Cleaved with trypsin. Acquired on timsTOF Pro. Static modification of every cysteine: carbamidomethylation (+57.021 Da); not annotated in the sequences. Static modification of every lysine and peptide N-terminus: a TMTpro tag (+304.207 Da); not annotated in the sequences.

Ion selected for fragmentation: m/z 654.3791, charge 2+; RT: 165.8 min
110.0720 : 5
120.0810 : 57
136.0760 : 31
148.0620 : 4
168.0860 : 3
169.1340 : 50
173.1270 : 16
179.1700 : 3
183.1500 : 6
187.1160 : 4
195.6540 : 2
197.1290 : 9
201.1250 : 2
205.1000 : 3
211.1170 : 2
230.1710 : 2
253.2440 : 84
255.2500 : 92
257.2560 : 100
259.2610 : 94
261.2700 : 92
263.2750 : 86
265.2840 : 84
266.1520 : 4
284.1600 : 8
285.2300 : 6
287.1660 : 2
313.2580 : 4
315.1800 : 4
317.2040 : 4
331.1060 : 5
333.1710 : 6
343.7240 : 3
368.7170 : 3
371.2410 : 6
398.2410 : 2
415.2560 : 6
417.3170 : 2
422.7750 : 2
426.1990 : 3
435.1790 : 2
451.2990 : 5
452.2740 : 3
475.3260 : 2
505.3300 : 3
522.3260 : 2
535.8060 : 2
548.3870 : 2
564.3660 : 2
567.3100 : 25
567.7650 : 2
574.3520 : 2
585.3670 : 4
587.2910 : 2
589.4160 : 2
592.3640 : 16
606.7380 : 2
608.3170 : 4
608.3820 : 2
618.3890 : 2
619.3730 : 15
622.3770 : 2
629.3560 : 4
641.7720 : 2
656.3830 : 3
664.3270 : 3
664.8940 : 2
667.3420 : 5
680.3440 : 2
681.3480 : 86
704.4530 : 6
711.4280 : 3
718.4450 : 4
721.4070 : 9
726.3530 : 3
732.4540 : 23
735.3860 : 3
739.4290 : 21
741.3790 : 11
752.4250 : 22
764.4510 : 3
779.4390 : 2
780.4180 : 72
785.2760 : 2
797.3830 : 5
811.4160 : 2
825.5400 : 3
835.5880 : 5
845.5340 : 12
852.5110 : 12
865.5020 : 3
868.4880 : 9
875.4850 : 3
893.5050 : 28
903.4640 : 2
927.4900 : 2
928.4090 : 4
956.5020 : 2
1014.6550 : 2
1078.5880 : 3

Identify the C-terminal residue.
That is leucine or isoleucine (L/I).

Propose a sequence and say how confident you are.
* FDNVLPVSL (95%)

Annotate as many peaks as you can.
- b3, 681.3480
- b4, 780.4180
- immonium F, 120.0810
- b5, 893.5050
- b2, 567.3100
- a4, 752.4250
- int PVS, 284.1600
- y4, 415.2560
- b3-NH3, 664.3270
- b1, 452.2740
- b5-H2O, 875.4850
- y2-H2O, 201.1250

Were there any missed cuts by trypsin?
No.

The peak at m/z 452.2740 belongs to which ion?
Assignment for m/z 452.2740: b1, i.e. the first residue (F), charge 1+.

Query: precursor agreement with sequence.
m/z calculated: 654.3801. Resulting error: -1.6 ppm.